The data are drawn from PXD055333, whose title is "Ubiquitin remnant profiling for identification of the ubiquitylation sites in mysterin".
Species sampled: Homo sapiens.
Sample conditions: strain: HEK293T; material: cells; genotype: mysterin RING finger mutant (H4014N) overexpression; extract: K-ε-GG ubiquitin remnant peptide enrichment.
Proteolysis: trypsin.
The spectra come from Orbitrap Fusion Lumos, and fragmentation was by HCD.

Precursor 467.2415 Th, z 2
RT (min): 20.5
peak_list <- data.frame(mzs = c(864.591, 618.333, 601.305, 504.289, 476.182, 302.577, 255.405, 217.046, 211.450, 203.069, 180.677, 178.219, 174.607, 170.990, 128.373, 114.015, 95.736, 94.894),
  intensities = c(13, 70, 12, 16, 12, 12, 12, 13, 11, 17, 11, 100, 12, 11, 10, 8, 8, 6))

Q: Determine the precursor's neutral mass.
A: First m/z − 1.00728, then × 2: 932.468 Da.

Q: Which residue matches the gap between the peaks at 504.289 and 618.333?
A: The spacing of 114.044 matches asparagine (N), whose residue mass is 114.043.

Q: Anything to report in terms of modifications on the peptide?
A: Yes, this peptide has a diglycine remnant of ubiquitin on K6.

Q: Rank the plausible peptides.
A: {"DSLNSK(gg)R": "very high"}

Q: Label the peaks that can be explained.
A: y3 = 504.289, y4 = 618.333, b2 = 203.069, y4-NH3 = 601.305

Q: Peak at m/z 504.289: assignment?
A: Peak at m/z 504.289, assigned y3: the last 3 residues (SKR), charge 1+.